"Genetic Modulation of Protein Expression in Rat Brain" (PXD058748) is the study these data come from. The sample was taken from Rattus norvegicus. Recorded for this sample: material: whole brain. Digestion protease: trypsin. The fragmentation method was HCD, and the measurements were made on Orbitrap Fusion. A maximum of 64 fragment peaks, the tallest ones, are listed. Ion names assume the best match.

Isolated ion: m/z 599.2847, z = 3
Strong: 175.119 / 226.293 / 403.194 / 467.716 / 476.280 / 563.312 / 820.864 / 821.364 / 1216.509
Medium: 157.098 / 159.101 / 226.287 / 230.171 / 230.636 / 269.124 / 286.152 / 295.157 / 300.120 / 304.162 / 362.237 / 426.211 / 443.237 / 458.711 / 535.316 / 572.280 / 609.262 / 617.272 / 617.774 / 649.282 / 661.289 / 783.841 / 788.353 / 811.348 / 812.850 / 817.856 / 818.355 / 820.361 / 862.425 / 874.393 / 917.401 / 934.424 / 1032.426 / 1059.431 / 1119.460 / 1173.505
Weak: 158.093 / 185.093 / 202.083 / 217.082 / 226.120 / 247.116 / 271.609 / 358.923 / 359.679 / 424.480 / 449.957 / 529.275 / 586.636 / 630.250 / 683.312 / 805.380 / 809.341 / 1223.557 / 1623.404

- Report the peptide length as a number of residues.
  Length: 13 residues.

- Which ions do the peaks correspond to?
  y1 at 175.119, y7^2 at 467.716, b3 at 563.312, b2 at 476.280, y10-17 at 1216.509, y6^2 at 403.194, y6-17 at 788.353, y3^2 at 230.636, y4^2 at 295.157, y7 at 934.424, y2 at 304.162, b6 at 862.425, y2-18 at 286.152, y10^2 at 617.272, internal-PSD at 300.120, y9-17 at 1119.460, a3 at 535.316, y7-18^2 at 458.711, b1 at 362.237, y7-17 at 917.401, y4-17 at 572.280, y8-17 at 1032.426, y3-17 at 443.237, internal-SP-28 at 157.098, internal-NS at 202.083, internal-ES at 217.082, y1-17 at 158.093, y5^2 at 359.679, internal-SP at 185.093, y6 at 805.380

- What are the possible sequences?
  (tmtpro)-GNSPSDESEERER
Confidence: 99%
Competing matches: none close

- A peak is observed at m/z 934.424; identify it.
  Peak m/z 934.424 -> y7: the last 7 residues (ESEERER), charge 1+.

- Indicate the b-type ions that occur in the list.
  b1, b2, b3 and b6.

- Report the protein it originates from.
  RCG46046 (Astn1, A6ID38), residues 899 to 911.